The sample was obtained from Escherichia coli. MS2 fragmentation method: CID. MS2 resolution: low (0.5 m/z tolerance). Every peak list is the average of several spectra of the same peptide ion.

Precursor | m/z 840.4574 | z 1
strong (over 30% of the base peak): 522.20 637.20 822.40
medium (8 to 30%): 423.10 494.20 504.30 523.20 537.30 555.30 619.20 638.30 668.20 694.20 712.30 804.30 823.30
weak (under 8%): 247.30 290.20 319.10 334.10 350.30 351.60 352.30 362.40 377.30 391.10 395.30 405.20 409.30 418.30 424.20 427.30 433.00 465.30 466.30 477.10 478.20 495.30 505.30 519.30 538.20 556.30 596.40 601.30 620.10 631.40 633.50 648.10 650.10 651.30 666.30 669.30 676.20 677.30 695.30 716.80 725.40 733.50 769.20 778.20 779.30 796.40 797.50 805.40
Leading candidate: ATIHVDGK
Certainty: secure
Other candidates: nothing close
Matched intensity: 69% | Bonds covered: 6 of 7 | Residues whose order the peaks leave open: A1-T2
Identified fragments:
y5	555.30
y6	668.20
b4	423.10
b5	522.20
b6	637.20
b7	694.20
b5-H2O	504.30
b6-H2O	619.20
b7-H2O	676.20
a5	494.20
precursor-H2O	822.40
b4 iso1	424.20
b5-H2O iso1	505.30
b5 iso1	523.20
y5 iso1	556.30
b6-H2O iso1	620.10
b6 iso1	638.30
y6 iso1	669.30
b7-H2O iso1	677.30
b7 iso1	695.30